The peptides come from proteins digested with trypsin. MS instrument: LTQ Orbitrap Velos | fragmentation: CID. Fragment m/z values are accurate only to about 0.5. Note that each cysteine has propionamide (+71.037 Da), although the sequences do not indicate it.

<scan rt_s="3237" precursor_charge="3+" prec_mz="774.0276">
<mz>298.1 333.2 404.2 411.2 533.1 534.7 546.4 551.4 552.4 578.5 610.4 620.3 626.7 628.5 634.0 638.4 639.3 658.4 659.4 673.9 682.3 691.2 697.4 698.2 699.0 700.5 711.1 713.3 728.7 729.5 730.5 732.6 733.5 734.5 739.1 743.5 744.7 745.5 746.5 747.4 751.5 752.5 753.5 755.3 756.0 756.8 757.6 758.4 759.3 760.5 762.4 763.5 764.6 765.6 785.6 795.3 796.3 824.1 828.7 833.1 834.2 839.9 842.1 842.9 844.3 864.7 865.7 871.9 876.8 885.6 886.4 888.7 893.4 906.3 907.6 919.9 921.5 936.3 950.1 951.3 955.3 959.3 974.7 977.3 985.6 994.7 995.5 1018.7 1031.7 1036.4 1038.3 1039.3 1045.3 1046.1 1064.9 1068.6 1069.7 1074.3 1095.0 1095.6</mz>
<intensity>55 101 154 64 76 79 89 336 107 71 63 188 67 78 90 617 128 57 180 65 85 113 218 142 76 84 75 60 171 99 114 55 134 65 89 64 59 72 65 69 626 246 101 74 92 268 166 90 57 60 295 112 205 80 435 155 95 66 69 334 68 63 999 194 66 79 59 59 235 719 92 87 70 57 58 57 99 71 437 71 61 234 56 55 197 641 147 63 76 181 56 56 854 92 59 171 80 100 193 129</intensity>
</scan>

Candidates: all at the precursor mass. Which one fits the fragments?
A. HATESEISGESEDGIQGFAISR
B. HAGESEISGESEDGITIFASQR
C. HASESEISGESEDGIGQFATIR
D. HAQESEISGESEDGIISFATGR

Choice D (HAQESEISGESEDGIISFATGR).

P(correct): 99%
Assignments:
  333.2 y3
  404.2 y4
  551.4 y5
  552.4 y5 iso1
  578.5 b11 2+
  620.3 y6-H2O
  638.4 y6
  639.3 y6 iso1
  682.3 b6
  700.5 b13 2+
  733.5 y7-H2O
  751.5 y7
  752.5 y7 iso1
  785.6 b15 2+
  795.3 b7
  796.3 b7 iso1
  833.1 b16-H2O 2+
  842.1 b16 2+
  864.7 y8
  885.6 b17 2+
  921.5 y9
  950.1 b18-H2O 2+
  959.3 b18 2+
  985.6 b19-H2O 2+
  994.7 b19 2+
  1045.3 b20 2+
  1068.6 b10
  1069.7 b10 iso1